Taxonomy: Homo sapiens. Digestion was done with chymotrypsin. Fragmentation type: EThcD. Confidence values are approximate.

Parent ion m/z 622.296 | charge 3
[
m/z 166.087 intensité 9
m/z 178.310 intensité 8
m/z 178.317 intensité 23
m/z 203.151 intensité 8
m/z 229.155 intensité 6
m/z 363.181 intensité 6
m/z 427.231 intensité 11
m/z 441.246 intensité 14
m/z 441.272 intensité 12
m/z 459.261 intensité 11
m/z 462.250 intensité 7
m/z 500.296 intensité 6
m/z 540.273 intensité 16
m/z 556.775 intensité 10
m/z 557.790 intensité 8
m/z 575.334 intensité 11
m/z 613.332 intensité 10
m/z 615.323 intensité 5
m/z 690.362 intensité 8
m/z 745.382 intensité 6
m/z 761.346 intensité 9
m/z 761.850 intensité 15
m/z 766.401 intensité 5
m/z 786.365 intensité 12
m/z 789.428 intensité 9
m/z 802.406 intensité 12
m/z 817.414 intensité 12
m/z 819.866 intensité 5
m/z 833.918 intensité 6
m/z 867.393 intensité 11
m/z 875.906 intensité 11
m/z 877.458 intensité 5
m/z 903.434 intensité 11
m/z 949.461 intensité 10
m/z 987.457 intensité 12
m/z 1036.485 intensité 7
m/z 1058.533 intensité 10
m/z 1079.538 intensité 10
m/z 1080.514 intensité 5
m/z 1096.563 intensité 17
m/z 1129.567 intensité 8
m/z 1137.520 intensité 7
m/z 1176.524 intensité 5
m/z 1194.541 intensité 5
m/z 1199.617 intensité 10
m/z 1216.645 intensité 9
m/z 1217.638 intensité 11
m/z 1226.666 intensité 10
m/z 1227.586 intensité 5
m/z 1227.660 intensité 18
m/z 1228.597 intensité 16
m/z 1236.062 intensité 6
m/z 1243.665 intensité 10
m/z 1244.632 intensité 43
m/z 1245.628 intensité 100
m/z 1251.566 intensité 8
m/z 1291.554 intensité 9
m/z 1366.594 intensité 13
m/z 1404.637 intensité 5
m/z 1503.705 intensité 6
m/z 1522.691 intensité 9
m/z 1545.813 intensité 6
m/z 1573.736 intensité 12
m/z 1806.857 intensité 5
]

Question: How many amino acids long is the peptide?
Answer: 17 residues long.

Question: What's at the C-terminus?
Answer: That is leucine or isoleucine (L/I).

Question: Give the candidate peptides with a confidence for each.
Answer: KGC(cam)VLDVC(cam)MGGGDRDIL, almost certain, 99%

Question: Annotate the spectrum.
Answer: 203.151 c(2); 363.181 c(3); 462.250 c(4); 500.296 z(4); 575.334 c(5); 613.332 y(5)-H2O; 615.323 z(5); 690.362 c(6); 745.382 y(7); 761.850 c(14)^2; 789.428 c(7); 802.406 y(8); 867.393 b(16)^2; 875.906 c(16)^2; 949.461 c(8); 1137.520 c(10); 1176.524 z(11); 1194.541 c(11); 1251.566 c(12); 1291.554 z(12); 1366.594 c(13); 1404.637 z(13); 1503.705 z(14); 1522.691 c(14)

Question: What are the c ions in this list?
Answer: c2, c3, c4, c5, c6, c7, c8, c10, c11, c12, c13, c14 and c16.

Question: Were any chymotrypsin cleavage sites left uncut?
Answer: Yes: after L5 (1 in all).

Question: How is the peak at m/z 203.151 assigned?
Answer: Peak at m/z 203.151, assigned c(2): the first 2 residues (KG), charge 1+.

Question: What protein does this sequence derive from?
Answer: IgGFc-binding protein (FCGBP, Q9Y6R7), residues 1903 to 1919.